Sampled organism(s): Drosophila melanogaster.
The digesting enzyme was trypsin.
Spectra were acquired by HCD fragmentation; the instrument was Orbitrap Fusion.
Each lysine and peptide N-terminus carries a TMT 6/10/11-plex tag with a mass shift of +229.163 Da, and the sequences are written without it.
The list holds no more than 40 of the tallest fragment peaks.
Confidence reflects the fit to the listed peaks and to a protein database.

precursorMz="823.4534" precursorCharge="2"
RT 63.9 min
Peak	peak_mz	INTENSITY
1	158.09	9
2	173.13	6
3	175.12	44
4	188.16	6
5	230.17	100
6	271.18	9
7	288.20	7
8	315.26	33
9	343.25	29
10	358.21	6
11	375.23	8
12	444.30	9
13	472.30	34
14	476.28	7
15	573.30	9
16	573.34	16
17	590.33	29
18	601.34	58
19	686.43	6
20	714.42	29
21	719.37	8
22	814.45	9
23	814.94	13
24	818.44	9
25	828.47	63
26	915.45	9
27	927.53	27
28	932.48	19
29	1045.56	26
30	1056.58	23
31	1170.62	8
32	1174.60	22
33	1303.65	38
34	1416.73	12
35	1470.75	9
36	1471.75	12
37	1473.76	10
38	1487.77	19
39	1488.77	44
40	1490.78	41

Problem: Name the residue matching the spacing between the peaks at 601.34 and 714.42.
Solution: The match is leucine or isoleucine (L/I): gap 113.08, residue mass 113.08.

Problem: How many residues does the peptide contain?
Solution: 12 residues long.

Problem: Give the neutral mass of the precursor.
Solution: Taking the proton mass 1.00728 off the m/z and then multiplying by 2 gives 1644.892 Da.

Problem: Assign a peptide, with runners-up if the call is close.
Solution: IEEINVENTSLR
Probability correct: 0.99

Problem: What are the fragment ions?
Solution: y1 175.12 | y2 288.20 | y3 375.23 | y4 476.28 | y5 590.33 | y6 719.37 | y7 818.44 | y8 932.48 | y9 1045.56 | y10 1174.60 | y11 1303.65 | b1 343.25 | b2 472.30 | b3 601.34 | b4 714.42 | b5 828.47 | b6 927.53 | b7 1056.58 | b8 1170.62 | y1-NH3 158.09 | y2-NH3 271.18 | y3-NH3 358.21 | y5-NH3 573.30 | y8-NH3 915.45 | a1 315.26 | a2 444.30 | a3 573.34 | a4 686.43 | precursor-H2O++ 814.45 | precursor-NH3++ 814.94 | whole tag 230.17

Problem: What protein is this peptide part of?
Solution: Nucleoprotein TPR (Mgtor, A1Z8P9), residues 1326 to 1337.

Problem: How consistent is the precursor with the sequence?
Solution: Compared with the calculated m/z (823.4516), the error amounts to +2.2 ppm.